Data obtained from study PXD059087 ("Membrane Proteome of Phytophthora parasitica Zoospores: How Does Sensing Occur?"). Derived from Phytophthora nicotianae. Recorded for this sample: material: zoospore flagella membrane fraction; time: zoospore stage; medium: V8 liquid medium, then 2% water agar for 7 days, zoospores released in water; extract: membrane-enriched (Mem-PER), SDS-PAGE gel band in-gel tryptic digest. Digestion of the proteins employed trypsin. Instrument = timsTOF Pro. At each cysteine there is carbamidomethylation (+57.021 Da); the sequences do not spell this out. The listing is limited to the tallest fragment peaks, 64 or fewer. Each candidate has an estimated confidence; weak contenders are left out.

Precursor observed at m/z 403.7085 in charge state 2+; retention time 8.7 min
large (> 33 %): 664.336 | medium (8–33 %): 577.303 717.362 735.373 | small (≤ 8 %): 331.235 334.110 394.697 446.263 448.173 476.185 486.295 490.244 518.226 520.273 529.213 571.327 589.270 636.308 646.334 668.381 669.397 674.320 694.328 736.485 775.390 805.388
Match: AASMDAIK, very strong, 99%
Theoretical neutral mass: 805.4004 Da
Precursor mass error: +2.5 ppm
Bond coverage: 5 of 7
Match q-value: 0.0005
Precursor neutral mass: 805.402 Da
Assignments:
y3 331.235
y4 446.263
y5 577.303
y6 664.336
y7 735.373
b5 476.185
y7-H2O 717.362
b6-H2O 529.213
internal-SMD 334.110